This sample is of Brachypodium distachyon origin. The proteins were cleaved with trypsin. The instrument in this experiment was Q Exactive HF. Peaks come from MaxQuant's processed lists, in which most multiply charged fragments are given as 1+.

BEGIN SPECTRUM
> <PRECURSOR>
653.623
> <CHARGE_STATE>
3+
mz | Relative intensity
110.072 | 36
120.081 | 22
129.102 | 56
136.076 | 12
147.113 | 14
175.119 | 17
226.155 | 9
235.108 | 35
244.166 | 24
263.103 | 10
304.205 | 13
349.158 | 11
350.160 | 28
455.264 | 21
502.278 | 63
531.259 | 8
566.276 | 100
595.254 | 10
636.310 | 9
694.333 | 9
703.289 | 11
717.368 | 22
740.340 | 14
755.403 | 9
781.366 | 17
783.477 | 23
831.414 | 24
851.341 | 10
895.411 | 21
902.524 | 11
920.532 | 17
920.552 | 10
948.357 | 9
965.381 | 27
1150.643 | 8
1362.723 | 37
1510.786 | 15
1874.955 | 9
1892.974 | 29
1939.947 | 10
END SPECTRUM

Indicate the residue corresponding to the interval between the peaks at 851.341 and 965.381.
The peaks are 114.040 apart, matching asparagine (N) with residue mass 114.043.

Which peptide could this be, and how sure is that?
DFTKDDENVNSQPFM(ox)R
Probability correct: 95%
Other contenders: DFTKDDENVNSQP(ox)FMR - 5%
The doubt is over which residue is modified.

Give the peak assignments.
120.081,immonium F
175.119,y1
235.108,a2
263.103,b2
502.278,y4-CH4SO
566.276,y4
694.333,y5
717.368,y6-CH4SO
781.366,y6
831.414,y7-CH4SO
851.341,b7
895.411,y7
948.357,b8-NH3
965.381,b8

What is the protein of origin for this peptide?
Ribulose bisphosphate carboxylase large chain (rbcL, B3TN59), residues 198 to 213 (shared; other genes: 3).

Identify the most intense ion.
Peak at m/z 566.276, assigned y4: the last 4 residues (PFMR), charge 1+.

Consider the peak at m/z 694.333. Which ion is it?
The ion at m/z 694.333 is y5, corresponding to the last 5 residues (QPFMR), charge 1+.

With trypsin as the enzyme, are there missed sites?
Cleavage was missed after K4, for a total of 1.